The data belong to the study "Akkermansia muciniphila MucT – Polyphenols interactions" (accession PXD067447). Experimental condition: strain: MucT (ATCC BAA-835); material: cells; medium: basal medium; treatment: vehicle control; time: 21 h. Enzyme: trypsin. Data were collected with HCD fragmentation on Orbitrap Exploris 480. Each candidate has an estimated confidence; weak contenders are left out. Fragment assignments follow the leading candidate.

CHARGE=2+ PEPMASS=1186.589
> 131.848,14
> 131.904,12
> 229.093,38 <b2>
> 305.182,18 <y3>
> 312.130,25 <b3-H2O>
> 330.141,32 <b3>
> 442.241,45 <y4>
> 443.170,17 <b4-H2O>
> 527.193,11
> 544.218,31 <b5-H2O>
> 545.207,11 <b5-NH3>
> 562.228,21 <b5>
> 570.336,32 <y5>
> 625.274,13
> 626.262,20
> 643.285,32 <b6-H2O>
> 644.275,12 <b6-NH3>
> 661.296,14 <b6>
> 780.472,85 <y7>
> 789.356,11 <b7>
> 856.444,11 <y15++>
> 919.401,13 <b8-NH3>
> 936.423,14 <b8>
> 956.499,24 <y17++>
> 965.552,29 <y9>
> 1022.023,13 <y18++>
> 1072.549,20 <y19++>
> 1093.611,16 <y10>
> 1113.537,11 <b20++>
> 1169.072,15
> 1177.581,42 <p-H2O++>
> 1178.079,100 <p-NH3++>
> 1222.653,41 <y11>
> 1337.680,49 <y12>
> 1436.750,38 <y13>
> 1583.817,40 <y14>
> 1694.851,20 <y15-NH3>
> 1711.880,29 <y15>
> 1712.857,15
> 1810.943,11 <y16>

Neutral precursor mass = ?
Neutral mass: 2371.163 Da; formula: (m/z − 1.00728) × 2.

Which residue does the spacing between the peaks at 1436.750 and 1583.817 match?
Here the gap is 147.067, a match for phenylalanine (F) with its residue mass of 147.068.

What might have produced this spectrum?
1. NNTMTVQFVDEQGQPIKHSAK (prob. 99%)

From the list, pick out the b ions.
b2, b3, b5, b6, b7, b8 and b20.